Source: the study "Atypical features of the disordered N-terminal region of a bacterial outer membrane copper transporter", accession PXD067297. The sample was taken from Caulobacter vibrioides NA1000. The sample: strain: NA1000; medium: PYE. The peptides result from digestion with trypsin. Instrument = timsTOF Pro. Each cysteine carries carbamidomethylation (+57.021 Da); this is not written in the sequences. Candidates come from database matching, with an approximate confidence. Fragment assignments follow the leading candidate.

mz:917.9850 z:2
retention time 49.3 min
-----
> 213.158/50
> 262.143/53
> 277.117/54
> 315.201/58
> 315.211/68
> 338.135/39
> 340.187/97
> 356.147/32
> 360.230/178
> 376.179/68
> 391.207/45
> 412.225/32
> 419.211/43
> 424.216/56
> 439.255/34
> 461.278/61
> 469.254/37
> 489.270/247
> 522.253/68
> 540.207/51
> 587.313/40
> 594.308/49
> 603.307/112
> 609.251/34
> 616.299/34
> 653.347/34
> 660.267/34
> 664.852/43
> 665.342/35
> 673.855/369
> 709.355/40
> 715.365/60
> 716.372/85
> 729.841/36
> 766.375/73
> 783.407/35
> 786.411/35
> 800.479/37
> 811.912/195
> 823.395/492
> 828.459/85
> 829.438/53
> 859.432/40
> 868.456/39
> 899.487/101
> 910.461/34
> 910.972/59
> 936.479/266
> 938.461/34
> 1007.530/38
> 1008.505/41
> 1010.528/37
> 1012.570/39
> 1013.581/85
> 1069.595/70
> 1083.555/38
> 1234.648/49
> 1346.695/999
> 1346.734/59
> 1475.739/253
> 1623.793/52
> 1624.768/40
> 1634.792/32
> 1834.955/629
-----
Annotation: 213.158 is b2, 262.143 is y2, 277.117 is internal-FE, 338.135 is internal-EPE-H2O, 340.187 is internal-PEL, 356.147 is internal-EPE, 360.230 is b3, 376.179 is y3, 461.278 is a4, 489.270 is b4, 603.307 is y5, 664.852 is y12-H2O++, 665.342 is y12-NH3++, 673.855 is y12++, 715.365 is b6, 766.375 is y6, 811.912 is y14++, 823.395 is y7, 828.459 is b7, 859.432 is y15-H2O++, 868.456 is y15++, 899.487 is b8, 936.479 is y8, 1007.530 is y9, 1012.570 is b9, 1069.595 is b10, 1346.695 is y12, 1475.739 is y13, 1834.955 is p
Call: VLFEPELALGYQVNDK - 99%
Modifications: none
Calculated mass: 1833.9513 Da
Error: +2.3 ppm
Cleavages seen: 12 of 15
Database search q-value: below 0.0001
Protein match: Lipid A 3-O-deacylase PagL (CCNA_03202, A0A0H3CBQ1)
Location: 158-173
Precursor neutral mass: 1833.955 Da